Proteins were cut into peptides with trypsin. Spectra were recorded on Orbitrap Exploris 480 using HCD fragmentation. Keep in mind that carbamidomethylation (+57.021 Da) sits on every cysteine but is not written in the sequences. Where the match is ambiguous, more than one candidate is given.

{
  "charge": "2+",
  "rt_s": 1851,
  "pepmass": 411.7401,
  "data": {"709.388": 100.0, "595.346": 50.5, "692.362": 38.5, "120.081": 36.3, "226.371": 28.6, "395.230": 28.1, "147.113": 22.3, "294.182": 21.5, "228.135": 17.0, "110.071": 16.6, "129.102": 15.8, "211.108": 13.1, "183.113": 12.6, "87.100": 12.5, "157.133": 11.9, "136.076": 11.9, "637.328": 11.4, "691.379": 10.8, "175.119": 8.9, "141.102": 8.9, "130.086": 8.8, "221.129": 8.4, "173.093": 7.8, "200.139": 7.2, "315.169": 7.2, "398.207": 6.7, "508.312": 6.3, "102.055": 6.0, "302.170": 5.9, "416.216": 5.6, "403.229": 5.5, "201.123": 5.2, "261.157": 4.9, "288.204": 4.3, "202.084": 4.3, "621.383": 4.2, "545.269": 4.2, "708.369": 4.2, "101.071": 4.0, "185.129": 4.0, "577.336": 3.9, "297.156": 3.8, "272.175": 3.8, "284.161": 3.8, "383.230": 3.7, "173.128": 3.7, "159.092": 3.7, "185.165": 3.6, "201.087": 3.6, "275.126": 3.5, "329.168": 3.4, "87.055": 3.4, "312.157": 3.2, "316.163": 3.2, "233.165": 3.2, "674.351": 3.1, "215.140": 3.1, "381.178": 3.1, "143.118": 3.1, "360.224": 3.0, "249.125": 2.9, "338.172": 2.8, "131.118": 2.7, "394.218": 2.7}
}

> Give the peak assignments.
709.388 (y6) | 595.346 (y5) | 692.362 (y6-NH3) | 120.081 (imm F) | 395.230 (y3) | 147.113 (y1) | 294.182 (y2) | 228.135 (b2) | 129.102 (y1-H2O) | 211.108 (b2-NH3) | 183.113 (int. SL-H2O) | 691.379 (y6-H2O) | 130.086 (y1-NH3) | 221.129 (int. TF-CO) | 200.139 (a2) | 315.169 (b3) | 508.312 (y4) | 302.170 (int. SLT) | 416.216 (int. NSLT) | 403.229 (p-NH3++) | 201.123 (int. SL) | 202.084 (int. NS) | 577.336 (y5-H2O) | 297.156 (b3-H2O) | 284.161 (int. SLT-H2O) | 173.128 (int. SL-CO) | 87.055 (imm N) | 215.140 (int. LT) | 249.125 (int. TF)

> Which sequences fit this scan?
INSLTFK
Estimated confidence: 99%
Not ruled out: none close

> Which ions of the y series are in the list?
y1, y2, y3, y4, y5 and y6.

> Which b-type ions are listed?
b2 and b3.